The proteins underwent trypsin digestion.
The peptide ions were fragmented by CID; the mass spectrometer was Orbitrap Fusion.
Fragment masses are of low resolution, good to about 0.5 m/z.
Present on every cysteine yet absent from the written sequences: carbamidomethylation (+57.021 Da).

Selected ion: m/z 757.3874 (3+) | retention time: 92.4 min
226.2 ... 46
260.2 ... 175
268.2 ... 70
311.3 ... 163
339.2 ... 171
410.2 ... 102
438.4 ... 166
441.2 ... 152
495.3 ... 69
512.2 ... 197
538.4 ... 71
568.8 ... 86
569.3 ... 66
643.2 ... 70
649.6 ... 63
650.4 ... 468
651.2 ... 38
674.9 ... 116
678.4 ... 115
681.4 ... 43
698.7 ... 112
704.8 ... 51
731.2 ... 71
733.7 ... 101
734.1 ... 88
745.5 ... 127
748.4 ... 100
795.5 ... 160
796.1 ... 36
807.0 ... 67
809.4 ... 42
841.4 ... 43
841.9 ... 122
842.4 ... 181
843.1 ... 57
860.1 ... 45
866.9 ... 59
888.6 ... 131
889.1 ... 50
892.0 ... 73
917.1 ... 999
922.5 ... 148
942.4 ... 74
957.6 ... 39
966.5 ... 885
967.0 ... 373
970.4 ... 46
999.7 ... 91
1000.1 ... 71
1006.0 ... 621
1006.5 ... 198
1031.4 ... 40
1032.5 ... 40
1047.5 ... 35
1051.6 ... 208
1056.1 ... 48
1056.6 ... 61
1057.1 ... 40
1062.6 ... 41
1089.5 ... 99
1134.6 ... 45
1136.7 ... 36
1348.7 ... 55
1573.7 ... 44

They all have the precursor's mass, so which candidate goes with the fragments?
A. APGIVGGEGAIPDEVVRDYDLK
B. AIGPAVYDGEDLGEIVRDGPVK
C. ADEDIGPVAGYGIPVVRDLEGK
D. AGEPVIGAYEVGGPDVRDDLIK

It is A, APGIVGGEGAIPDEVVRDYDLK. Count of matched b and y ions: 24 for A, 5 for B, 2 for C and 5 for D.

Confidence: 0.99
Annotated peaks: y2 +LK (260.2), y4 +YD (538.4), y9 (1136.7), y9++ (568.8), y11 +PD (1348.7), y11++ (674.9), y14++ +GAI (795.5), y15++ +E (860.1), y16++ +G (888.6), y17++ +G (917.1), y18++ +V (966.5), y20++ +GI (1051.6), y21+++ +P (733.7), b3 +APG (226.2), b4 +I (339.2), b5 +V (438.4), b6 +G (495.3), b8 +GE (681.4), b11 +GAI (922.5), b13 +PD (1134.6), b18++ (866.9), b20++ +YD (1006.0), b21++ +L (1062.6), y18-H2O++ (957.6), a4 (311.3), a5 (410.2)